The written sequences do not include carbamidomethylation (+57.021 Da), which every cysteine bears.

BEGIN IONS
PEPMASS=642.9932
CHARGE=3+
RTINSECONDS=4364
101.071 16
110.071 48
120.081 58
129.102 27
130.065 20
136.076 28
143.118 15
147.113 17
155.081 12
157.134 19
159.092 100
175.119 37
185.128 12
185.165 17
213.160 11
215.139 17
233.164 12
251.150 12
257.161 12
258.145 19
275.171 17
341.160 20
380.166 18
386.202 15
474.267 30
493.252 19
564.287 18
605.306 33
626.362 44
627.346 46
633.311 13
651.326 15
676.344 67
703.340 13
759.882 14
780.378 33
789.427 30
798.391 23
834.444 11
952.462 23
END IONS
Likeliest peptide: NQHLASFPGWLAMAQQK
Posterior probability: 99%
Could also be: none in contention
PTMs: none; Formula: C87H131N25O23S; Monoisotopic mass: 1925.9570 Da; Error: +0.4 ppm; Measured neutral mass: 1925.958 Da; Residues the ladder does not order: N1-H3, P8-G9, A14-Q15
Peak labels:
mz,ion
101.071,Q immonium
110.071,H immonium
120.081,F immonium
129.102,y1-H2O
147.113,y1
155.081,int. PG
157.134,int. LA-CO
159.092,W immonium
185.128,int. LA
251.150,int. HL
257.161,y2-H2O
258.145,y2-NH3
275.171,y2
341.160,int. PGW
380.166,b3
386.202,y3-NH3
474.267,y4
493.252,b4
564.287,b5
605.306,y5
633.311,b6-H2O
651.326,b6
676.344,y6
780.378,b7-H2O
789.427,y7
798.391,b7
952.462,b9

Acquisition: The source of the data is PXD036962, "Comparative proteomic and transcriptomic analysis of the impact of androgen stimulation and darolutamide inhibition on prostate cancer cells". The biological material was derived from Homo sapiens. Experimental condition: strain: VCaP; material: prostate cancer cell line. Peptides were produced with trypsin as the protease. The fragmentation method was HCD, and the measurements were made on Q Exactive Plus.